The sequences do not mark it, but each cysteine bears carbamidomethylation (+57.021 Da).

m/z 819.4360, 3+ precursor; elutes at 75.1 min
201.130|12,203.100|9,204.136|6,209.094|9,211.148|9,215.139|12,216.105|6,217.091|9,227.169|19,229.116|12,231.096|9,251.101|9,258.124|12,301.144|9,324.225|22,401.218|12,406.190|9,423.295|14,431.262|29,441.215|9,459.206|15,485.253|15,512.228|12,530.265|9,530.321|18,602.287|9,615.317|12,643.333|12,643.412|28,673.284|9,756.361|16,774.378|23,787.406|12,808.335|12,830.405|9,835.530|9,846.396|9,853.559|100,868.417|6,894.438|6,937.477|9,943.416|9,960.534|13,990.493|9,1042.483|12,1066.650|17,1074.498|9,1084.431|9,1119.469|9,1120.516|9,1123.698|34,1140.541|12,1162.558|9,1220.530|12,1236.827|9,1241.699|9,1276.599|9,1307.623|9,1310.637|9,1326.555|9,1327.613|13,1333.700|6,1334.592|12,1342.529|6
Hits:
1. TELDALMTDETIGNVPILVLGNK, probability 0.99
Mods: none | Calculated mass: 2455.2880 Da | Precursor error: -0.7 ppm | Cleavages seen: 12 of 22 | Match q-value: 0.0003 | Observed mass: 2455.286 Da | Order not shown by the fragments: T1-E2, L3-D4, A5-L6, T8-E10, N14-V15, P16-I17, L20-K23
Peak labels: a2 at 203.100; int TI at 215.139; int LD at 229.116; b2 at 231.096; int PIL at 324.225; int VPIL at 423.295; y4 at 431.262; b4 at 459.206; b5-H2O at 512.228; y5 at 530.321; b6 at 643.333; y6 at 643.412; b7-H2O at 756.361; b7 at 774.378; y8 at 853.559; y10 at 1066.650; b10 at 1119.469; y11 at 1123.698; b11 at 1220.530

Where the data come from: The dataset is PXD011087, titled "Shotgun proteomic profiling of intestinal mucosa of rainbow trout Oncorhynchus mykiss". Organism: Oncorhynchus mykiss. Digestion was done with trypsin. Mass spectrometer used: TripleTOF 5600.